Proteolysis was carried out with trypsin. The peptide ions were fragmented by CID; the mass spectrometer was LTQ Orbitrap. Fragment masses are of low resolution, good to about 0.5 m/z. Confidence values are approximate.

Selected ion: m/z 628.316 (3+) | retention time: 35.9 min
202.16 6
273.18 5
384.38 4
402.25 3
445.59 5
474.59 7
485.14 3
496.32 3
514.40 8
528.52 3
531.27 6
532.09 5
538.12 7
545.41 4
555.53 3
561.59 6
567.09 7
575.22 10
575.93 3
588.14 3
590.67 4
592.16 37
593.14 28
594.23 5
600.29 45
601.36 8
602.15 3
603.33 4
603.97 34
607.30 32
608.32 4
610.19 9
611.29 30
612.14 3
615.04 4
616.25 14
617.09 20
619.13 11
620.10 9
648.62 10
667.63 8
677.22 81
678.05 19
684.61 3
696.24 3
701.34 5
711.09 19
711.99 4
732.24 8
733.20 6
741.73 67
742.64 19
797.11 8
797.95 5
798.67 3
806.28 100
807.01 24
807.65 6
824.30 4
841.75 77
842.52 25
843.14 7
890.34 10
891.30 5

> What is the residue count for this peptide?
A total of 18 residues.

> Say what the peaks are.
514.40,y4
592.16,y11 2+
648.62,y12 2+
677.22,y13 2+
741.73,y14 2+
806.28,y15 2+
841.75,y16 2+
202.16,b2
273.18,b3
402.25,b4
531.27,b5
588.14,b6
701.34,b7
496.32,y4-H2O
611.29,y5-H2O
797.11,y15-H2O 2+
612.14,y5-H2O iso1

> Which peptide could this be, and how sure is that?
- NSAEEGLPANSALDNRPK: confident

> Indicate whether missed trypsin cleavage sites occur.
No.